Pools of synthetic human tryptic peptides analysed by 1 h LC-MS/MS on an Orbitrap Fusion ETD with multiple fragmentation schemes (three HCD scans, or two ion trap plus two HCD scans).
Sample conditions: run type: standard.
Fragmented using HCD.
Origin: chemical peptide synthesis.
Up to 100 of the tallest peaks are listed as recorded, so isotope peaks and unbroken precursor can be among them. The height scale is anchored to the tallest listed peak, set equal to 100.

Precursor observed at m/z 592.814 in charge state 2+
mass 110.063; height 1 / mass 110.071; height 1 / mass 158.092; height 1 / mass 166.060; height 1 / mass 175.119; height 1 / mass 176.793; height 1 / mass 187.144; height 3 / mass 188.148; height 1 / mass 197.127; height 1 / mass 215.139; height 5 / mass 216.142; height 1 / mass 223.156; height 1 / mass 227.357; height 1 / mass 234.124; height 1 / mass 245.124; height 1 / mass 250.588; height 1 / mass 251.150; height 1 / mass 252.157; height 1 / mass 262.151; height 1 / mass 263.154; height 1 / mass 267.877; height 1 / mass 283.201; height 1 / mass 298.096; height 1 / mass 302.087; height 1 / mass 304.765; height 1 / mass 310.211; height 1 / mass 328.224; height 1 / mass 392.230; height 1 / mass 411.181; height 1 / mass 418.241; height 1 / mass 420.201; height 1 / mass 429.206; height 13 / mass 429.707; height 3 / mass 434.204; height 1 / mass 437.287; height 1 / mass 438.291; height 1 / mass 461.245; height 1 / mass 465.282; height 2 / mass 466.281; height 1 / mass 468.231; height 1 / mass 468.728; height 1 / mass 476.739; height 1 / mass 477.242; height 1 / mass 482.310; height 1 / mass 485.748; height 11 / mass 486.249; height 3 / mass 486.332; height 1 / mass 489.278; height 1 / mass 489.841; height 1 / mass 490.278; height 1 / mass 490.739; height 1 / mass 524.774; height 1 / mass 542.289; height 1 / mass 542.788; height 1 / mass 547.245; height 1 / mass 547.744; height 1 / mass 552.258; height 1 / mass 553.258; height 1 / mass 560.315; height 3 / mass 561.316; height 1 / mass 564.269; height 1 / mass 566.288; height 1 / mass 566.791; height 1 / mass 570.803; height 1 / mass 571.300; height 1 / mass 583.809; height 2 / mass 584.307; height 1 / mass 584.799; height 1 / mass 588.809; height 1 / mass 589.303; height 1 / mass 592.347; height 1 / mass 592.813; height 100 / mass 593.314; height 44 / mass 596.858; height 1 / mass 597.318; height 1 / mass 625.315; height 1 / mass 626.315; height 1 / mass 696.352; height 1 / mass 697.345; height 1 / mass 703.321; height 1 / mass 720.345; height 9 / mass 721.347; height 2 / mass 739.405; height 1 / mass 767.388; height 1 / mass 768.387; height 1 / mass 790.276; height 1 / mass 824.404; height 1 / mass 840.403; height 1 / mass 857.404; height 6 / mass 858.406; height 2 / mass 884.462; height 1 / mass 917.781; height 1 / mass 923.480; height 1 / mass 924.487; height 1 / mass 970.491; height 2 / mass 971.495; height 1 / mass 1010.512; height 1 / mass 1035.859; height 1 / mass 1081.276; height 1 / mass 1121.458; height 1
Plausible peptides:
* TLLHC[Carbamidomethyl]AAGVSR (prob. 0.99)
Modifications: carbamidomethylation on C5; Theoretical neutral mass: 1183.6132 Da; Share of listed intensity explained: 97%; Backbone bonds with an ion: 10 of 10; Observed mass: 1183.613 Da
Interpreted peaks: 592.813 [p^2+]; 593.314 [p^2+ 13C]; 429.206 [y8^2+]; 485.748 [y9^2+]; 720.345 [y7]; 857.404 [y8]; 215.139 [b2]; 429.707 [y8^2+ 13C]; 486.249 [y9^2+ 13C]; 560.315 [y6]; 187.144 [a2]; 970.491 [y9]; 465.282 [b4]; 583.809 [p-H2O^2+]; 721.347 [y7 13C]; 858.406 [y8 13C]; 110.071 [imm H]; 542.289 [y10^2+]; 489.278 [y5]; 437.287 [a4]; 251.150 [internal-LH]; 418.241 [y4]; 625.315 [b5]; 584.307 [p-H2O^2+ 13C]; 328.224 [b3]; 971.495 [y9 13C]; 696.352 [b6]; 767.388 [b7]; 262.151 [y2]; 175.119 [y1]; 542.788 [y10^2+ 13C]; 923.480 [b9]; 561.316 [y6 13C]; 466.281 [b4 13C]; 223.156 [internal-LH-CO]; 597.318 [a5]; 411.181 [internal-LHC[Carbamidomethyl]]; 824.404 [b8]; 245.124 [y2-NH3]; 298.096 [internal-HC[Carbamidomethyl]]; 476.739 [y9-H2O^2+]; 188.148 [a2 13C]; 438.291 [a4 13C]; 216.142 [b2 13C]; 626.315 [b5 13C]; 310.211 [b3-H2O]; 1010.512 [b10]; 768.387 [b7 13C]; 924.487 [b9 13C]; 477.242 [y9-H2O^2+ 13C]; 490.278 [y5 13C]; 158.092 [y1-NH3]; 420.201 [y8-H2O^2+]; 197.127 [b2-H2O]; 703.321 [y7-NH3]; 263.154 [y2 13C]